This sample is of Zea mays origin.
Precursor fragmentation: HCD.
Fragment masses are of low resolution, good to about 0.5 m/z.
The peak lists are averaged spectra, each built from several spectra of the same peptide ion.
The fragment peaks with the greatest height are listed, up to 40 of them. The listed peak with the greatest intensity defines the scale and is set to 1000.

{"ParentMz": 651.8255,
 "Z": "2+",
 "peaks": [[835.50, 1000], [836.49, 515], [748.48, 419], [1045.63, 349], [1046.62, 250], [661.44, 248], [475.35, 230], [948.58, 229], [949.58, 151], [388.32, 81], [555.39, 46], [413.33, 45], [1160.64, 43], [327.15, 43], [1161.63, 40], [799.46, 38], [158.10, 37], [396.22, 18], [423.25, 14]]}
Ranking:
  AADPLSSWSAAAR [0.99]
Elemental formula: C56H87N17O19
Theoretical neutral mass: 1301.6364 Da
Explained intensity: 97%
Bonds covered: 8 of 12
Fragment matches: 835.50 y8, 836.49 y8 M+1, 748.48 y7, 1045.63 y10, 1046.62 y10 M+1, 661.44 y6, 475.35 y5, 948.58 y9, 949.58 y9 M+1, 388.32 y4, 555.39 b6, 1160.64 y11, 327.15 a4, 1161.63 y11 M+1, 158.10 y1-NH3